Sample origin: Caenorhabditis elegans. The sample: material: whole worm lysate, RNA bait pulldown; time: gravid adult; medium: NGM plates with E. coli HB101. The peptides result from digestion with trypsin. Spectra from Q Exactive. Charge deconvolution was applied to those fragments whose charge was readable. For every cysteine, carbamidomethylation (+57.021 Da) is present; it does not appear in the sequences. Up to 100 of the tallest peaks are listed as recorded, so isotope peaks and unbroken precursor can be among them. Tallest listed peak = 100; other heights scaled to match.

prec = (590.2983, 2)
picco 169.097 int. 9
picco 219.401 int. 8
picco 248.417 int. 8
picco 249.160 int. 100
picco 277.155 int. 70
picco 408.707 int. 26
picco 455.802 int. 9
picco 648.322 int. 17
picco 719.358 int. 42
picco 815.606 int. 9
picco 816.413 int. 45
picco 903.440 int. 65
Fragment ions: {"648.322": "y6", "719.358": "y7 +A", "816.413": "y8 +P", "408.707": "y8++", "903.440": "y9 +S", "277.155": "b2 +YL", "249.160": "a2", "169.097": "internal-PA"}
Proposed peptide: YLSPASGDIEK [strong, 90%]
Molecular formula: C52H82N12O19
Calculated monoisotopic mass: 1178.5819 Da
Precursor mass error: +0.1 ppm
Matched intensity: 92%
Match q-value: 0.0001
From protein: BUD13 homolog (bud-13, P30640)
Protein positions: 11-21
Taxon: Caenorhabditis elegans